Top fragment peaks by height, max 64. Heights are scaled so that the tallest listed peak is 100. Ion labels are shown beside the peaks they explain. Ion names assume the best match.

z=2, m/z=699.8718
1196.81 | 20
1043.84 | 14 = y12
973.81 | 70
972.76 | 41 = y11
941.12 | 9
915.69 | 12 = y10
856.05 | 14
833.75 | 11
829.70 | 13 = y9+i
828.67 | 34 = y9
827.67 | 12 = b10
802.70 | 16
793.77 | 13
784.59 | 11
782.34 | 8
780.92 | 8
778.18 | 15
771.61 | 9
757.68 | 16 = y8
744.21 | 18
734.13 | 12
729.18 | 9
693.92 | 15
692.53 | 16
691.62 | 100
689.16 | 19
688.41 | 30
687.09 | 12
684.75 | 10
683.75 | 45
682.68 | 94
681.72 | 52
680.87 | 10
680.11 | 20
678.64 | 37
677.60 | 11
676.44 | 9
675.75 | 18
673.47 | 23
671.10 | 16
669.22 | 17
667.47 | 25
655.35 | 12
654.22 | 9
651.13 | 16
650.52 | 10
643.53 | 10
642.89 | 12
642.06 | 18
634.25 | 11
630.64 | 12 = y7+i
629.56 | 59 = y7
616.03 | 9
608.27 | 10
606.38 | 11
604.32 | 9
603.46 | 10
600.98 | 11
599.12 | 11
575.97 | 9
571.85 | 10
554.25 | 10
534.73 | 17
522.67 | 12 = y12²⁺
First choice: LGANAGSAQGPTGLGK, very strong, 99%
Modified residues: none | Molecular formula: C58H99N19O21 | Share of listed intensity explained: 18% | Source protein: Photosystem II CP43 reaction center protein (psbC, C7B2K3) | Location: 324-339 | Organism: Selaginella moellendorffii | Precursor neutral mass: 1397.729 Da | Order not fixed by the main ion series: L1-N4, P11-K16

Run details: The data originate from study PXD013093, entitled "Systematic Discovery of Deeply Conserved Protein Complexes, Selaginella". Sample species: Selaginella moellendorffii. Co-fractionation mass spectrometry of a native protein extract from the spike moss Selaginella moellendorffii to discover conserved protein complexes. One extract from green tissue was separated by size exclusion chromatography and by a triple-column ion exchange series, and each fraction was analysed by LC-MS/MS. Peptides were produced with trypsin as the protease. Measured on Orbitrap Fusion Lumos. Expect fragment mass errors of up to 0.5 m/z.